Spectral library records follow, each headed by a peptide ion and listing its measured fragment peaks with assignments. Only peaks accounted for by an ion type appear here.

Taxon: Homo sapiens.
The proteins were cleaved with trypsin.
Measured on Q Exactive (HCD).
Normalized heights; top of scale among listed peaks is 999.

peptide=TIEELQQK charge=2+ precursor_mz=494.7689
	187.14 | 999 (a2)
	86.10 | 495 (L/I immonium)
	774.40 | 385 (y6)
	215.14 | 222 (b2)
	101.07 | 90 (Q immonium)
	516.31 | 70 (y4)
	74.06 | 69 (a1)
	386.20 | 59 (y3-NH3)
	275.17 | 58 (y2)
	129.10 | 58 (y1-H2O)
	645.36 | 51 (y5)
	84.04 | 51 (E-H2O immonium)
	147.11 | 44 (y1)
	756.39 | 44 (y6-H2O)
	258.14 | 42 (y2-NH3)
	84.08 | 36 (K-NH3 immonium)
	757.37 | 36 (y6-NH3)
	102.05 | 34 (E immonium)
	197.13 | 31 (b2-H2O)
	259.09 | 30 (int EE)
	242.15 | 26 (int LQ)
	385.22 | 18 (y3-H2O)
	403.23 | 17 (y3)
	130.09 | 14 (y1-NH3)
	257.16 | 14 (y2-H2O)
	243.13 | 14 (int IE)
	500.23 | 12 (int EELQ)
	435.24 | 11 (y7-H2O(2+))
	344.18 | 11 (b3)
	241.08 | 11 (int EE-H2O)
Conf.: 0.90

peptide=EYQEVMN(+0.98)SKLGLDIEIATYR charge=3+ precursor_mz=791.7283
	1150.61 | 999 (y10)
	752.39 | 964 (y6)
	510.27 | 717 (y4)
	623.35 | 705 (y5)
	1263.69 | 702 (y11)
	980.50 | 631 (y8)
	403.16 | 617 (b3-H2O)
	532.20 | 583 (b4-H2O)
	265.12 | 582 (a2)
	862.95 | 550 (y15(2+))
	865.48 | 467 (y7)
	258.11 | 446 (int QE)
	912.48 | 417 (y16(2+))
	175.12 | 411 (y1)
	201.12 | 376 (int EV-CO)
	977.00 | 339 (y17(2+))
	275.10 | 307 (b2-H2O)
	439.23 | 307 (y3)
	229.12 | 277 (int EV)
	421.17 | 271 (b3)
	216.13 | 233 (int SK)
	292.13 | 232 (int YQ)
	550.21 | 228 (b4)
	1033.02 | 227 (y18-NH3(2+)+i)
	739.92 | 212 (y13(2+))
	797.43 | 201 (y14(2+))
	357.18 | 180 (int QEV)
	215.14 | 180 (int IE-CO)
	631.27 | 177 (b5-H2O)
	243.13 | 158 (int IE)
	358.16 | 152 (int DIE)
	696.40 | 147 (y12(2+))
	331.16 | 130 (int N(+0.98)SK)
	340.15 | 129 (int DIE-H2O)
	1032.52 | 128 (y18-NH3(2+))
	313.15 | 124 (int N(+0.98)SK-H2O)
	649.28 | 110 (b5)
	293.11 | 110 (b2)
	471.25 | 104 (int LDIE)
Conf.: 0.99